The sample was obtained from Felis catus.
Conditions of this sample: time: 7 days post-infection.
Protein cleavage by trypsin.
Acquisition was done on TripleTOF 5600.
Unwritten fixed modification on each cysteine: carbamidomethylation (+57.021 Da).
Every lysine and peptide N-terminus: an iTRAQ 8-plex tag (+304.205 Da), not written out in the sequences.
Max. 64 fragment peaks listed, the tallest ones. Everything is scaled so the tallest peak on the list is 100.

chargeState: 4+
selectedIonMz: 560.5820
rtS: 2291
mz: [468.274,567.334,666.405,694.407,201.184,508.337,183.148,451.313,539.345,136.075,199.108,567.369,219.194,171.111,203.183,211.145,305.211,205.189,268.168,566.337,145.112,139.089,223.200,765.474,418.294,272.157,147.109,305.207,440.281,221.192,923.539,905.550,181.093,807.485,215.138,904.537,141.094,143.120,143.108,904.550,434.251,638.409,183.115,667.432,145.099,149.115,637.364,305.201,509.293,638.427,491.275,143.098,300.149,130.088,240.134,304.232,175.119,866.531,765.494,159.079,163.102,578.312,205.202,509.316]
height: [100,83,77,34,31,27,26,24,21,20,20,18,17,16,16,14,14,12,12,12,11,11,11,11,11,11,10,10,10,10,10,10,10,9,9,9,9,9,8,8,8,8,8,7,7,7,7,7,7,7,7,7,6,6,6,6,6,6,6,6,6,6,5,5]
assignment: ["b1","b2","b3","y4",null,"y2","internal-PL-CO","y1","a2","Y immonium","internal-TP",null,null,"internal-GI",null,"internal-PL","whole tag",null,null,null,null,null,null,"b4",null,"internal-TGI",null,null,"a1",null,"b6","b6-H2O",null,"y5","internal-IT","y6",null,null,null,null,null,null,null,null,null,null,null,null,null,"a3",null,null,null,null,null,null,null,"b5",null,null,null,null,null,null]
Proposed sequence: YVVVTGITPTPLGEGK
Match confidence: high
Elemental formula: C89[13C]14H171N23[15N]2O29
Monoisotopic mass: 2238.3085 Da
Bond coverage: 11 of 15
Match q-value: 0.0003
Measured neutral mass: 2238.299 Da